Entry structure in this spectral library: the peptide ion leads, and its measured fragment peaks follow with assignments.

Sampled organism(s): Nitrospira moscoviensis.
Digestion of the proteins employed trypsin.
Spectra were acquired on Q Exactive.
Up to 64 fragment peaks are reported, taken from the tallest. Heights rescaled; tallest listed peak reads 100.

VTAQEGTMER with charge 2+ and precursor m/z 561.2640
79.304;14%,
84.045;18% <imm E-H2O>,
86.097;51%,
89.071;19%,
89.798;13%,
101.071;34% <imm Q>,
110.071;39%,
117.591;17%,
118.667;13%,
128.106;42%,
129.100;19%,
145.097;46% <internal TA-CO>,
158.092;17% <y1-NH3>,
173.092;28% <internal TA>,
173.127;83% <a2>,
175.118;100% <y1>,
183.112;70% <b2-H2O>,
200.102;38% <internal AQ>,
201.122;47% <b2>,
223.191;15%,
242.139;17%,
264.951;45%,
282.962;30%,
345.223;69%,
384.977;42%,
416.682;22% <y7-H2O 2+>,
424.313;14%,
435.197;18% <y3>,
452.968;15%,
470.341;17%,
536.242;25% <y4>,
544.266;18%,
593.266;59% <y5>,
722.308;77% <y6>,
833.336;29% <y7-NH3>,
850.371;25% <y7>,
921.394;55% <y8>,
932.383;17%,
1022.429;25% <y9>
How sure: high

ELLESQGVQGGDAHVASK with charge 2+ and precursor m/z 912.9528
209.044;17%,
215.138;45% <a2>,
225.123;16% <b2-H2O>,
234.143;22% <y2>,
242.283;14%,
243.133;100% <b2>,
272.997;12%,
305.181;29% <y3>,
327.129;11%,
356.215;18% <b3>,
404.248;16% <y4>,
438.170;15%,
541.306;20% <y5>,
559.708;13%,
612.346;28% <y6>,
637.859;13%,
645.249;14%,
665.300;14%,
739.368;15% <b7-H2O>,
836.190;19%,
841.415;47% <y9>,
904.450;31% <prec-NH3 2+>,
952.448;35% <y10-NH3>,
969.473;14% <y10>,
1125.561;50% <y12>,
1340.659;24% <y14>
How sure: high